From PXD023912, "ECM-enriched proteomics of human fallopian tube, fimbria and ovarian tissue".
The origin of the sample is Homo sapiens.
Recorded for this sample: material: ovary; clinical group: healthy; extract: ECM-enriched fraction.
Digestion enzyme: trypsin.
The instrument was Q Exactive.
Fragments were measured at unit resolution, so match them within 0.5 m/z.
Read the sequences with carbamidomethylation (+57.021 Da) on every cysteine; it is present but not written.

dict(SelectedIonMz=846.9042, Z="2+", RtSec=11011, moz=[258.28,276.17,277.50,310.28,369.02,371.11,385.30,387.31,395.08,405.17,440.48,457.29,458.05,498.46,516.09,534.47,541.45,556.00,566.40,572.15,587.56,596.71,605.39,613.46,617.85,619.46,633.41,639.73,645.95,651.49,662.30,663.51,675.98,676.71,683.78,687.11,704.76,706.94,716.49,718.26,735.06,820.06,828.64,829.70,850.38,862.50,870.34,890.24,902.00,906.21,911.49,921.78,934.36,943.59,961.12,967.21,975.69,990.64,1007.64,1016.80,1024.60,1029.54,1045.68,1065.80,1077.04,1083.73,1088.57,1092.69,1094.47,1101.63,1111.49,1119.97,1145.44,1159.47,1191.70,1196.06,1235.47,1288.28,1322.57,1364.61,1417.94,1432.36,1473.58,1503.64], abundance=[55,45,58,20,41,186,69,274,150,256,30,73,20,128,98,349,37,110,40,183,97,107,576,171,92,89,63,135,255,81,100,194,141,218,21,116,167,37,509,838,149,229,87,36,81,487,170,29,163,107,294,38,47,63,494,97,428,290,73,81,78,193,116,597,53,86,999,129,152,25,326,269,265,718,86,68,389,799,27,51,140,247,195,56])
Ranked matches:
1. [Carbamyl]-TLAEM[Oxidation]LLQEAEEEK (85%)
Modifications: carbamylation on the N-terminus and oxidation on M5 | Molecular formula: C70H117N17O29S | Calculated monoisotopic mass: 1691.7924 Da | Error: +0.9 ppm | Matched intensity: 34% | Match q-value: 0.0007 | Protein: Olfactomedin-like protein 1 (OLFML1, Q6UWY5) | Organism: Homo sapiens | Precursor neutral mass: 1691.794 Da | Residues whose order the peaks leave open: T1-A3, Q8-A10, E13-K14
Peak annotations: 276.17 = y2, 387.31 = y3-H2O, 405.17 = y3, 534.47 = y4, 605.39 = y5 or b5, 718.26 = b6, 862.50 = y7, 975.69 = y8, 1088.57 = y9, 1159.47 = b10, 1235.47 = y10, 1364.61 = y11